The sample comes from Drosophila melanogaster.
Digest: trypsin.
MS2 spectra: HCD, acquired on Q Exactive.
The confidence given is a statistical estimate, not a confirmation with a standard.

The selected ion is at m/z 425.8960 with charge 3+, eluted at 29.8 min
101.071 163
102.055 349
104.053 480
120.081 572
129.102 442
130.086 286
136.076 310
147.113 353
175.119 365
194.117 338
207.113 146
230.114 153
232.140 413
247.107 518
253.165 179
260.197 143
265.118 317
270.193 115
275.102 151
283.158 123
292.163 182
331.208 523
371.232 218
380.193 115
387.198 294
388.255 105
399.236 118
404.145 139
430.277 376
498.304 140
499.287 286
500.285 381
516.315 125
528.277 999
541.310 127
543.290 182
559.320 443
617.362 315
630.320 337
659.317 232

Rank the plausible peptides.
LREEMTQQLK (prob. 0.99)

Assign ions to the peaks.
147.113 y1 | 260.197 y2 | 388.255 y3 | 516.315 y4 | 617.362 y5 | 270.193 b2 | 399.236 b3 | 528.277 b4 | 659.317 b5 | 129.102 y1-18 | 130.086 y1-17 | 371.232 y3-17 | 498.304 y4-18 | 499.287 y4-17 | 253.165 b2-17 | 500.285 a4 | 101.071 immonium Q | 102.055 immonium E | 104.053 immonium M

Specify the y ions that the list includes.
y1, y2, y3, y4 and y5.